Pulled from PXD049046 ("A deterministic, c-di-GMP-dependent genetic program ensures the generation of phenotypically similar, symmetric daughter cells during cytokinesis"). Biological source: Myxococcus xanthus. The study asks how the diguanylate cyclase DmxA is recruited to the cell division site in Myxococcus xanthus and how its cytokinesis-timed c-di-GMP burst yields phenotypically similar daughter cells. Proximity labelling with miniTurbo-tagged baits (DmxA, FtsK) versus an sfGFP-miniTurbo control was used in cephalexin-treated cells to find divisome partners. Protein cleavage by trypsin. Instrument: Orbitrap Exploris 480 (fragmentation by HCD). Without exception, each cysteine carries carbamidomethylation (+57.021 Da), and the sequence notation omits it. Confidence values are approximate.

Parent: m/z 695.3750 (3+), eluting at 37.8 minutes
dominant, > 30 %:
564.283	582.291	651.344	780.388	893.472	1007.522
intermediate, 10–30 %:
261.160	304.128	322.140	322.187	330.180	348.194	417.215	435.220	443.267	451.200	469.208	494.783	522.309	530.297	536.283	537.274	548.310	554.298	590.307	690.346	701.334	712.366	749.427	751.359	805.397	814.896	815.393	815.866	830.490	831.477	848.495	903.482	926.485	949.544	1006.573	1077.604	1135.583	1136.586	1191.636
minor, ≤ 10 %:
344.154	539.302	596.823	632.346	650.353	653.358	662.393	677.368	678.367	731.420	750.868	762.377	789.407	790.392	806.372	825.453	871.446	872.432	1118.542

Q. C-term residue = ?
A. Arginine (R)

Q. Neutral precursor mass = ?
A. M = (m/z − 1.00728) × 3 = 2083.103 Da.

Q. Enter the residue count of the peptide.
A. 20 amino acid residues.

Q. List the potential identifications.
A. AGLIHGLSVTGANIEESLFR (confidence 99%)

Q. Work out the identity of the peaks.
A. y2 322.187, y4 522.309, y5 651.344, y6 780.388, y7 893.472, y8 1007.522, y10 1135.583, b7 662.393, b8 749.427, b9 848.495, b10 949.544, b11 1006.573, b12 1077.604, b12 2+ 539.302, b13 1191.636, y6-H2O 762.377, y10-NH3 1118.542, b8-H2O 731.420, b9-H2O 830.490, b11-H2O 2+ 494.783, b12-H2O 2+ 530.297, internal-LF 261.160, internal-SLF-H2O 330.180, internal-TGAN 344.154, internal-SLF 348.194, y10 isotope 1136.586

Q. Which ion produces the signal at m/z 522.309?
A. Ion y4 is the peak at m/z 522.309: the last 4 residues (SLFR), charge 1+.

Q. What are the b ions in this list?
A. b7, b8, b9, b10, b11, b12 and b13.